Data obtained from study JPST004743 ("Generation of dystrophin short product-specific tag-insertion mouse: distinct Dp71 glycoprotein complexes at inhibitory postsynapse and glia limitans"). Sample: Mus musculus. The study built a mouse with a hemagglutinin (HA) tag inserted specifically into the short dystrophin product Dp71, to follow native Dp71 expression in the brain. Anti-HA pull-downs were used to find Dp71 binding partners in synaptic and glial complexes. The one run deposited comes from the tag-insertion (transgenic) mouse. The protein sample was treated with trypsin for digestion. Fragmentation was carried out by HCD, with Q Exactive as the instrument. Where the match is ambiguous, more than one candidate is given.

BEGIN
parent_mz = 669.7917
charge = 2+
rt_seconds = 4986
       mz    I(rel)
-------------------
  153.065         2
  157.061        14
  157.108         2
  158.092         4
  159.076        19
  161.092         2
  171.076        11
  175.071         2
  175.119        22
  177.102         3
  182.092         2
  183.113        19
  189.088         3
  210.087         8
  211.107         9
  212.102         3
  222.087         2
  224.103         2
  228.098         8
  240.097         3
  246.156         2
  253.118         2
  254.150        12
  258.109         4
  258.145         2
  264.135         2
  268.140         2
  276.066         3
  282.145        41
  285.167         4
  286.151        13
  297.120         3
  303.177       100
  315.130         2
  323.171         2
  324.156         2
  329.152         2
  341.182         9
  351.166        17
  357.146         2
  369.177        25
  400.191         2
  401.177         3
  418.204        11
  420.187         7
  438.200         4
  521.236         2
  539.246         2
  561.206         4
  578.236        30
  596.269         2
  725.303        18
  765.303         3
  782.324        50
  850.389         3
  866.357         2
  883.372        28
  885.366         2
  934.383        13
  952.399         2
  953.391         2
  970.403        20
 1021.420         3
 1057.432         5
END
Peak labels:
| m/z | ion |
|---|---|
| 303.18 | y(2) |
| 782.32 | y(6) |
| 282.15 | b(3) |
| 578.24 | y(4) |
| 883.37 | y(7) |
| 369.18 | b(4) |
| 175.12 | y(1) |
| 970.40 | y(8) |
| 159.08 | int(AS) |
| 183.11 | a(2) |
| 725.30 | y(5) |
| 351.17 | b(4)-H2O |
| 157.06 | int(SS-H2O) |
| 286.15 | y(2)-NH3 |
| 254.15 | a(3) |
| 171.08 | int(ST-H2O) |
| 418.20 | y(3) |
| 341.18 | a(4) |
| 211.11 | b(2) |
| 1057.43 | y(9) |
| 561.21 | y(4)-NH3 |
| 438.20 | b(5)-H2O |
| 285.17 | y(2)-H2O |
| 158.09 | y(1)-NH3 |
| 189.09 | int(ST) |
| 765.30 | y(6)-NH3 |
| 276.07 | int(C(cam)D) |
| 401.18 | y(3)-NH3 |
| 175.07 | int(SS) |
| 161.09 | int(ST-CO) |
| 264.14 | b(3)-H2O |
| 596.27 | b(7)-H2O |
| 157.11 | y(1)-H2O |
| 952.40 | y(8)-H2O |
| 539.25 | b(6)-H2O |
| 258.15 | int(VAS) |
| 400.19 | y(3)-H2O |
Suggested sequence: (pyro)-QVASSTGFC(cam)DQR
Confidence in the match: 99%
Other contenders: none
Elemental formula: C54H83N17O21S
Bond coverage: 10 of 11
Protein match: Dystrophin (Dmd, P11531)
Protein positions: 3214-3225
Species: Mus musculus
Observed mass: 1337.569 Da